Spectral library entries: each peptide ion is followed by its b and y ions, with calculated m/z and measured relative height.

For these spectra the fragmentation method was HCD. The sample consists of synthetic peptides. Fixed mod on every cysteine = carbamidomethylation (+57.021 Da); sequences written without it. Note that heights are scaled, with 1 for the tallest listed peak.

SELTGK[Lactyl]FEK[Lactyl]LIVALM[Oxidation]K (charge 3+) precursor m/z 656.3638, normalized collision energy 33
-----
147.113 0.23 (y1)
217.082 0.84 (b2)
294.148 0.60 (y2)
330.166 0.30 (b3)
407.232 0.40 (y3)
431.214 0.09 (b4)
478.269 0.79 (y4)
502.315 0.06 (y8++)
577.338 1.00 (y5)
582.793 0.07 (b9++)
688.351 0.18 (b6)
690.422 0.93 (y6)
803.506 0.48 (y7)
835.420 0.22 (b7)
837.472 0.08 (b14++)
964.462 0.20 (b8)
1003.622 0.21 (y8)
1132.665 0.12 (y9)
1164.578 0.22 (b9)
1277.662 0.08 (b10)
1279.733 0.10 (y10)
-----

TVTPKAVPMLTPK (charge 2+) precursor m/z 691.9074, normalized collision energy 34
-----
147.113 1.00 (y1)
201.123 0.17 (b2)
244.166 0.02 (y2)
302.171 0.16 (b3)
399.224 0.25 (b4)
686.391 0.09 (y6)
785.459 0.06 (y7)
856.496 0.06 (y8)
-----

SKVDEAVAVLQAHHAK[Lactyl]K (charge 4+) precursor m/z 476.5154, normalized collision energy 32
-----
147.113 0.76 (y1)
158.105 0.03 (b3++)
255.145 0.02 (y6+++)
280.140 0.05 (b5++)
315.658 0.01 (b6++)
335.526 0.13 (y8+++)
346.696 0.16 (y5++)
365.193 0.04 (b7++)
382.214 0.18 (y6++)
392.228 0.90 (y10+++)
418.266 0.17 (y3)
430.230 0.05 (b4)
502.785 1.00 (y8++)
552.320 0.46 (y9++)
555.325 0.22 (y4)
559.272 0.12 (b5)
587.838 0.92 (y10++)
630.309 0.72 (b6)
637.372 0.11 (y11++)
692.384 0.15 (y5)
729.378 0.30 (b7)
743.394 0.40 (b14++)
763.421 0.27 (y6)
800.415 0.15 (b8)
891.480 0.08 (y7)
899.483 0.02 (b9)
1004.564 0.01 (y8)
-----

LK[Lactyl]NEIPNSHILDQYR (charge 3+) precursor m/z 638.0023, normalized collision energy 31
-----
175.119 0.68 (y1)
314.207 1.00 (b2)
338.182 0.03 (y2)
347.680 0.01 (y5++)
384.219 0.03 (b6++)
428.250 0.10 (b3)
466.241 0.26 (y3)
472.751 0.08 (y7++)
516.267 0.12 (y8++)
557.293 0.11 (b4)
581.268 0.12 (y4)
621.815 0.81 (y10++)
666.370 0.02 (b11++)
670.377 0.01 (b5)
678.357 0.38 (y11++)
694.352 0.34 (y5)
723.883 0.05 (b12++)
742.878 0.02 (y12++)
767.430 0.02 (b6)
799.900 0.18 (y13++)
807.436 0.30 (y6)
881.473 0.01 (b7)
899.958 0.03 (y14++)
944.495 0.16 (y7)
1031.527 0.06 (y8)
1145.570 0.09 (y9)
1242.623 0.36 (y10)
-----

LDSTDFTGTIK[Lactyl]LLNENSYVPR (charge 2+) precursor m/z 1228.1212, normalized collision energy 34
-----
175.119 0.32 (y1)
229.118 0.19 (b2)
272.172 1.00 (y2)
316.150 0.07 (b3)
371.240 0.21 (y3)
532.225 0.15 (b5)
534.303 0.10 (y4)
621.336 0.15 (y5)
679.293 0.07 (b6)
735.378 0.24 (y6)
837.362 0.04 (b8)
864.421 0.15 (y7)
938.410 0.05 (b9)
978.464 0.57 (y8)
1091.548 0.60 (y9)
1092.539 0.62 (b19++)
1204.632 0.53 (y10)
1404.748 0.61 (y11)
1517.832 0.18 (y12)
1618.880 0.09 (y13)
1675.901 0.25 (y14)
1776.949 0.09 (y15)
-----

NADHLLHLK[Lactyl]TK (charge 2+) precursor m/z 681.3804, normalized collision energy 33
-----
147.113 0.38 (y1)
186.087 0.29 (b2)
248.160 0.64 (y2)
401.204 0.18 (b7++)
438.173 0.46 (b4)
448.277 0.96 (y3)
531.327 1.00 (y8++)
551.257 0.79 (b5)
557.804 0.43 (b9++)
561.361 0.59 (y4)
588.840 0.38 (y9++)
664.341 0.49 (b6)
698.420 0.90 (y5)
801.400 0.45 (b7)
811.504 0.90 (y6)
914.484 0.47 (b8)
924.588 0.67 (y7)
1061.647 0.33 (y8)
1114.600 0.38 (b9)
1176.674 0.20 (y9)
-----

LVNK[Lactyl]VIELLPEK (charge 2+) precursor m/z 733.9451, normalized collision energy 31
-----
147.113 0.27 (y1)
213.160 0.21 (b2)
276.155 0.05 (y2)
327.203 0.13 (b3)
373.208 1.00 (y3)
486.292 0.15 (y4)
527.319 0.27 (b4)
570.847 0.01 (y9++)
626.387 0.07 (b5)
728.419 0.16 (y6)
841.503 0.22 (y7)
868.514 0.04 (b7)
940.571 0.38 (y8)
981.598 0.04 (b8)
1094.682 0.01 (b9)
1140.688 0.04 (y9)
1254.730 0.11 (y10)
1353.799 0.02 (y11)
-----

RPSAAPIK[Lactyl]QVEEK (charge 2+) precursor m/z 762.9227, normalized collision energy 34
-----
147.113 0.82 (y1)
276.155 0.84 (y2)
405.198 0.46 (y3)
447.264 0.56 (b8++)
483.267 0.49 (b5)
504.266 0.33 (y4)
511.293 0.59 (b9++)
560.827 0.18 (b10++)
632.325 0.29 (y5)
693.404 1.00 (b7)
832.441 0.22 (y6)
893.520 0.84 (b8)
1021.579 0.86 (b9)
1042.578 0.29 (y8)
1120.647 0.50 (b10)
1249.690 0.95 (b11)
1368.737 0.27 (y12)
1378.733 0.39 (b12)
-----

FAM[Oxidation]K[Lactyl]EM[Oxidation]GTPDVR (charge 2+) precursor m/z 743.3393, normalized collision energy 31
-----
175.119 0.19 (y1)
219.113 0.19 (b2)
274.187 1.00 (y2)
366.148 0.23 (b3)
389.214 0.02 (y3)
486.267 0.57 (y4)
560.769 0.04 (y9++)
566.264 0.06 (b4)
587.315 0.09 (y5)
634.286 0.09 (y10++)
644.336 0.28 (y6)
656.283 0.01 (b11++)
669.805 0.01 (y11++)
695.307 0.06 (b5)
791.372 0.26 (y7)
842.342 0.02 (b6)
899.364 0.01 (b7)
920.414 0.29 (y8)
1000.411 0.02 (b8)
1120.530 0.18 (y9)
1212.491 0.01 (b10)
1267.566 0.03 (y10)
1338.603 0.01 (y11)
-----

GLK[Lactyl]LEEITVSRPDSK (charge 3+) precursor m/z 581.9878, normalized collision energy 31
-----
147.113 0.94 (y1)
171.113 0.46 (b2)
234.145 0.91 (y2)
371.229 0.80 (b3)
445.241 0.29 (y8++)
446.225 0.24 (y4)
501.783 0.10 (y9++)
566.304 0.21 (y10++)
602.326 0.12 (y5)
630.825 1.00 (y11++)
687.367 0.49 (y12++)
689.358 0.86 (y6)
742.398 0.18 (b6)
787.425 0.75 (y13++)
788.426 0.59 (y7)
799.425 0.07 (b14++)
843.967 0.05 (y14++)
855.482 0.08 (b7)
889.474 0.67 (y8)
1002.558 0.25 (y9)
1131.600 0.16 (y10)
1260.643 0.18 (y11)
1298.731 0.01 (b11)
1373.727 0.01 (y12)
-----

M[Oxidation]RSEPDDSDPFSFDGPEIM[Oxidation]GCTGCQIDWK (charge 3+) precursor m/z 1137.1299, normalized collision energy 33
-----
147.113 0.19 (y1)
304.144 0.07 (b2)
333.192 0.68 (y2)
448.219 0.43 (y3)
520.218 0.20 (b4)
561.303 0.21 (y4)
689.362 0.08 (y5)
732.298 0.10 (b6)
847.325 0.19 (b7)
906.414 0.08 (y7)
934.357 0.08 (b8)
1049.384 1.00 (b9)
1293.505 0.21 (b11)
1380.537 0.13 (b12)
1527.606 0.09 (b13)
1642.633 0.09 (b14)
1882.777 0.10 (y16)
-----

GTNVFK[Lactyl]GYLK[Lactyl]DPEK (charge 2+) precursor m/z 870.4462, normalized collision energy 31
-----
147.113 0.25 (y1)
159.076 0.17 (b2)
273.119 0.52 (b3)
276.155 0.08 (y2)
372.188 0.41 (b4)
373.208 1.00 (y3)
470.232 0.15 (b8++)
488.235 0.42 (y4)
511.264 0.02 (y8++)
519.256 0.08 (b5)
684.346 0.11 (b11++)
684.856 0.03 (y10++)
688.351 0.25 (y5)
719.372 0.25 (b6)
776.394 0.05 (b7)
801.435 0.14 (y6)
964.499 0.11 (y7)
1021.520 0.81 (y8)
1221.636 0.40 (y9)
1368.705 0.49 (y10)
1467.773 0.03 (y11)
-----

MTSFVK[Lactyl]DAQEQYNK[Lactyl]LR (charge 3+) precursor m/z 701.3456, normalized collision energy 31
-----
175.119 0.81 (y1)
233.095 0.13 (b2)
288.203 0.44 (y2)
320.127 0.08 (b3)
383.694 0.07 (b6++)
441.207 0.11 (b7++)
467.196 0.17 (b4)
488.319 0.45 (y3)
566.264 0.30 (b5)
602.362 0.41 (y4)
669.306 0.09 (b11++)
765.425 1.00 (y5)
766.380 0.14 (b6)
768.886 0.07 (y11++)
881.407 0.22 (b7)
893.484 0.73 (y6)
1022.527 0.35 (y7)
1080.503 0.14 (b9)
1150.585 0.03 (y8)
1209.546 0.02 (b10)
1221.622 0.12 (y9)
1336.649 0.11 (y10)
-----

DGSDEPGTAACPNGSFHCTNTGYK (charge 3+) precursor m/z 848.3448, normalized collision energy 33
-----
147.113 0.14 (y1)
173.056 0.34 (b2)
260.088 0.22 (b3)
310.176 0.10 (y2)
367.198 0.17 (y3)
375.115 0.44 (b4)
468.245 0.11 (y4)
490.716 0.04 (y8++)
504.157 0.21 (b5)
582.288 0.08 (y5)
636.277 0.09 (y11++)
683.336 0.13 (y6)
693.299 0.03 (y12++)
741.825 0.82 (y13++)
821.840 0.40 (y14++)
843.367 0.31 (y7)
857.359 0.28 (y15++)
892.878 0.29 (y16++)
901.353 0.04 (b10)
943.401 0.11 (y17++)
971.912 0.19 (y18++)
980.425 0.36 (y8)
1020.439 1.00 (y19++)
1127.494 0.11 (y9)
1214.526 0.08 (y10)
1271.547 0.17 (y11)
1385.590 0.08 (y12)
1482.643 0.92 (y13)
1642.674 0.18 (y14)
1713.711 0.07 (y15)
-----